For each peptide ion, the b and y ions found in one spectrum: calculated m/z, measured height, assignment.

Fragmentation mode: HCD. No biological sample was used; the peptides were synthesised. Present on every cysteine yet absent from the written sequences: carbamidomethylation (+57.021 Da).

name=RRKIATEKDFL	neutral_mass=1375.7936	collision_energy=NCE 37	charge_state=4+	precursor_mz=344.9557
 mass/charge      rel_int   assignment
     428.262         9999        b7 2+
     132.102         7353           y1
     221.156         6523        b3 2+
     492.309         6503        b8 2+
     549.823         5937        b9 2+
     313.210         4726           b2
     313.216         4726        b5 2+
     366.884         3654        b9 3+
     363.740         2190        b6 2+
     157.108         2170        b2 2+
     855.516         2116           b7
     277.698         1748        b4 2+
     522.292         1103           y4
     532.803          775        y9 2+
$$$$

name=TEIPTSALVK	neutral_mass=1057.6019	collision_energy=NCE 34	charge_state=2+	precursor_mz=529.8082
 mass/charge      rel_int   assignment
     231.098         9999           b2
     715.435         8046           y7
     358.221         2245        y7 2+
     147.113         1842           y1
     828.519         1276           y8
     618.382          853           y6
     517.334          459           y5
     344.182          437           b3
     246.181          327           y2
     359.265          321           y3
     414.763          188        y8 2+
$$$$

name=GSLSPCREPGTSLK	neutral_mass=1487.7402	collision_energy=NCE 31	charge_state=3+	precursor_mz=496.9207
 mass/charge      rel_int   assignment
     616.309         9999       y11 2+
     572.793         9970       y10 2+
     672.851         2976       y12 2+
     147.113         1269           y1
     602.351          886           y6
     145.061          769           b2
     524.266          660        y9 2+
     260.197          472           y2
     345.177          436           b4
     258.145          347           b3
     347.229          271           y3
     731.393          185           y7
     301.679          120        y6 2+
    1144.578           96          y10
     448.277           79           y4
     444.251           77        y8 2+
     602.260           73           b6
$$$$

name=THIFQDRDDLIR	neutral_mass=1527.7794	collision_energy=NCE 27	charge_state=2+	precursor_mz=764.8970
 mass/charge      rel_int   assignment
     401.287         9999           y3
    1128.507         7192           b9
     516.314         5424           y4
     175.119         5278           y1
    1013.480         4987           b8
     742.352         4692           b6
     239.114         4440           b2
     787.442         4167           y6
    1354.675         3911          b11
     352.198         3293           b3
     645.844         1918       y10 2+
     621.299         1704       b10 2+
     898.453         1185           b7
$$$$

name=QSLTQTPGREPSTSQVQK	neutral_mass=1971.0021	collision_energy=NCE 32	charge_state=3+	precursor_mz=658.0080
 mass/charge      rel_int   assignment
     657.344         9999       y12 2+
     707.868         5414       y13 2+
     822.421         4189       y15 2+
     878.963         2634       y16 2+
     771.897         2450       y14 2+
     922.479         1343       y17 2+
     275.171         1332           y2
     216.098         1312           b2
     147.113         1169           y1
     874.463          895           y8
     329.182          742           b3
     374.240          656           y3
     777.410          604           y7
     608.818          586       y11 2+
     813.410          473           b8
    1313.681          397          y12
     690.378          375           y6
     913.456          372       b17 2+
     430.230          368           b4
     589.330          343           y5
     437.735          272        y8 2+
     580.307          201       y10 2+
    1003.505          183           y9
     735.863          181       b14 2+
     502.298          133           y4
     849.426          108       b16 2+
    1414.729           98          y13
     485.259           96        b9 2+
     558.288           75           b5
$$$$

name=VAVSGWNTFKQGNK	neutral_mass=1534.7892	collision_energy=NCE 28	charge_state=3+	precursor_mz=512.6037
 mass/charge      rel_int   assignment
     683.349         9999       y12 2+
     633.815         9159       y11 2+
     171.113         7133           b2
     718.868         5395       y13 2+
     590.299         3281       y10 2+
     147.113         1493           y1
     936.490          698           y8
     561.788          611        y9 2+
     822.447          552           y7
     270.181          545           b3
     468.749          494        y8 2+
     721.399          477           y6
     446.236          475           y4
     574.331          443           y5
     318.177          380           y3
     261.156          305           y2
     638.328          247       b12 2+
     357.213          204           b4
     131.081          168        y2 2+
    1179.591          157          y10
     411.727          146        y7 2+
$$$$

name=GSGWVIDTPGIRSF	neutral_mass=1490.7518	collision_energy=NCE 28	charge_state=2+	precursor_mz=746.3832
 mass/charge      rel_int   assignment
    1005.536         9999           y9
     892.452         7602           y8
     676.378         6772           y6
     777.425         5419           y7
    1104.605         5400          y10
     487.230         4462           b5
     388.162         3859           b4
     600.314         1280           b6
     409.219         1111           y3
     816.389          608           b8
     579.325          427           y5
     715.341          413           b7
     645.846          188       y11 2+
     166.086          183           y1
     522.303          163           y4
     253.118          138           y2
    1083.547          136          b11
     145.061          102           b2
     202.082           94           b3
    1290.684           88          y11
     552.806           87       y10 2+
     620.328           80       b12 2+
    1347.706           79          y12
    1239.648           74          b12
     674.356           50       y12 2+
     970.463           48          b10
     913.441           47           b9
     503.272           43        y9 2+
     389.216           38        y7 2+
$$$$

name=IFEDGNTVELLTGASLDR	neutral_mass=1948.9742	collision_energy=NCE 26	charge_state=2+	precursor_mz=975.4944
 mass/charge      rel_int   assignment
    1074.579         9999          y10
     719.368         9467           y7
     832.452         6708           y8
     618.321         6669           y6
     945.536         5244           y9
    1173.647         4531          y11
     490.262         4348           y4
     261.160         3530           b2
    1274.695         2822          y12
    1118.536         1482          b10
     876.410         1396           b8
     505.229         1373           b4
     175.119         1332           y1
    1445.759         1330          y14
     777.341         1307           b7
     845.418         1294       y16 2+
    1005.452         1280           b9
     390.202         1276           b3
    1560.786         1169          y15
     561.299         1135           y5
     676.294         1121           b6
     290.146         1032           y2
     918.952          997       y17 2+
    1231.620          938          b11
    1388.738          914          y13
     403.230          846           y3
    1689.829          541          y16
    1332.668          430          b12
     562.251          296           b5
    1460.727          236          b14
$$$$

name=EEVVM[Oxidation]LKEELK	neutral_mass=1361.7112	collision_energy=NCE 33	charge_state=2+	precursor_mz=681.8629
 mass/charge      rel_int   assignment
     259.092         9999           b2
     260.197         4392           y2
     147.113         4165           y1
     906.496         4069           y7
     358.161         3955           b3
     759.461         3589           y6
    1005.565         3308           y8
     646.377         2959           y5
     503.286         2457        y8 2+
     518.282         2444           y4
     552.820         2397        y9 2+
     453.752         1268        y7 2+
    1103.529         1135           b9
    1104.633         1122           y9
     389.239         1023           y3
     617.342          919       y10 2+
     457.229          730           b4
     845.444          604           b7
     604.265          559           b5
     974.486          498           b8
    1216.613          389          b10
     717.349          363           b6
$$$$

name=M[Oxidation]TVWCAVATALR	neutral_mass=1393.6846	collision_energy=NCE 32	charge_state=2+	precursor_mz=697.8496
 mass/charge      rel_int   assignment
    1047.540         9999           y9
     249.090         7299           b2
     861.461         6415           y8
     701.430         4318           y7
     348.159         4018           b3
     531.325         2710           y5
     175.119         2639           y1
    1146.609         2632          y10
     630.393         1970           y6
     460.288          887           y4
     359.240          810           y3
     534.238          732           b4
     524.274          609        y9 2+
     288.203          415           y2
$$$$

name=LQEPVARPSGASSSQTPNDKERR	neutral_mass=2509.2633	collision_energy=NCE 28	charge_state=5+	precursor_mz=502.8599
 mass/charge      rel_int   assignment
     457.744         9999        y7 2+
     508.268         7529        y8 2+
     242.150         5165           b2
     572.297         3925        y9 2+
     615.813         3318       y10 2+
     371.193         2976           b3
     659.329         1992       y11 2+
     648.660         1760       y18 3+
     681.682         1324       y19 3+
     553.801         1316       b11 2+
     702.845         1237       y12 2+
     714.033         1088       y20 3+
     439.888         1039       y11 3+
     518.283          919       b10 2+
     175.119          878           y1
     294.682          855        y4 2+
     597.317          809       b12 2+
     847.429          689       b17 2+
     305.498          660        y7 3+
     410.878          646       y10 3+
     339.181          477        y8 3+
     468.899          476       y12 3+
     624.981          473       y17 3+
     640.833          427       b13 2+
     331.220          415           y2
     684.343          351       b20 3+
     684.349          351       b14 2+
     381.867          246        y9 3+
     166.114          231        y2 2+
     567.314          230           b5
     409.217          193        y6 2+
     858.917          175       y16 2+
     468.245          166           b4
$$$$

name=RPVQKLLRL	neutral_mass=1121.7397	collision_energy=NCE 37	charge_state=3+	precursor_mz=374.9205
 mass/charge      rel_int   assignment
     401.287         9999           y3
     353.230         6274           b3
     514.371         5815           y4
     288.203         4963           y2
     254.161         3982           b2
     481.288         2469           b4
     642.466         2118           y5
     609.383          907           b5
     770.525          380           y6
     361.737          148        b6 2+
     869.593          145           y7
$$$$

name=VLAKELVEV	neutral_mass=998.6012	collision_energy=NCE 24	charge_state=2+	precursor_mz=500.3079
 mass/charge      rel_int   assignment
     787.456         9999           y7
     753.487         9389           b7
     882.529         7280           b8
     213.160         4924           b2
     118.086         4174           y1
     654.419         3003           b6
     247.129         2805           y2
     441.768         2629        b8 2+
     900.540         1537           y8
     541.334         1488           b5
     716.419          832           y6
     377.247          567        b7 2+
     346.197          471           y3
     284.197          465           b3
     450.774          428        y8 2+
     412.292          257           b4
     327.713          117        b6 2+
$$$$